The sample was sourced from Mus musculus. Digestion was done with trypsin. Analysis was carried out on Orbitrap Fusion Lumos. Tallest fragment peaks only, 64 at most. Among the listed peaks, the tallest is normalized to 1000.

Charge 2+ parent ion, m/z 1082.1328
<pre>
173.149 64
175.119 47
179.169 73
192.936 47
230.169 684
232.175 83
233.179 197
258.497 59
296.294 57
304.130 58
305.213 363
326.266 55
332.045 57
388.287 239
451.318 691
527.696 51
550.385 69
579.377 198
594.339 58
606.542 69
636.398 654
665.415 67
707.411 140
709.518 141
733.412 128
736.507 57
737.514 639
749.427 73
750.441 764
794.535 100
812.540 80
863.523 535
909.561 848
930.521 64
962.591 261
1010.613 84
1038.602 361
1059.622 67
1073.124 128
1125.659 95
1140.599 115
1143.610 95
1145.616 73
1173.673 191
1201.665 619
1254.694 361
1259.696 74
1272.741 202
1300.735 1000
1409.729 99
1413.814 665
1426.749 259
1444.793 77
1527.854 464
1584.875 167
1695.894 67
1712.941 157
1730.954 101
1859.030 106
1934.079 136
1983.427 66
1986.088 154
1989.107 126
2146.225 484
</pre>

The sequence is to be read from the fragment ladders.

The precursor at m/z 1082.1328 with charge 2+ has a neutral mass of 2162.251 Da.

y-ion series, C-terminus onward, starting at 19.018 (water plus a proton):
y1 451.318: +432.300 = K(+304.21)
y2 579.377: +128.059 = Q
y3 636.398: +57.021 = G
y4 750.441: +114.043 = N
y5 863.523: +113.082 = L/I
y6 962.591: +99.068 = V
y7 1125.659: +163.068 = Y
y8 1254.694: +129.035 = E
y10 1426.749: +172.055 = possibly D + G
MH+ - last y ion: 736.51 = K(+304.21) with the terminal +304.21

b ladder (N-terminus first), start = proton (1.007):
b1 737.514: +736.507 = K(+304.21) with the terminal +304.21
b2 794.535: +57.021 = G
b3 909.561: +115.026 = D
b4 1038.602: +129.041 = E
b5 1201.665: +163.063 = Y
b6 1300.735: +99.070 = V
b7 1413.814: +113.079 = L/I
b8 1527.854: +114.040 = N
b9 1584.875: +57.021 = G
b10 1712.941: +128.066 = Q
Difference between MH+ less water and the last b ion: 432.31 = K(+304.21)

Peptide matched to the spectrum: (tmtpro)-K(tmtpro)GDEYVINGQK(tmtpro), computed mass 2162.252 Da. Caveat: nothing in these steps tells L from I.

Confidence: secure
Peak annotations:
| m/z | ion |
|---|---|
| 451.318 | y1 |
| 579.377 | y2 |
| 636.398 | y3 |
| 750.441 | y4 |
| 863.523 | y5 |
| 962.591 | y6 |
| 1125.659 | y7 |
| 1254.694 | y8 |
| 1426.749 | y10 |
| 737.514 | b1 |
| 794.535 | b2 |
| 909.561 | b3 |
| 1038.602 | b4 |
| 1201.665 | b5 |
| 1300.735 | b6 |
| 1413.814 | b7 |
| 707.411 | b7^2 |
| 1527.854 | b8 |
| 1584.875 | b9 |
| 1712.941 | b10 |
| 733.412 | y4-NH3 |
| 1409.729 | y10-NH3 |
| 709.518 | a1 |
| 1010.613 | a4 |
| 1173.673 | a5 |
| 1272.741 | a6 |
| 1073.124 | prec-H2O^2 |
| 305.213 | tag ion |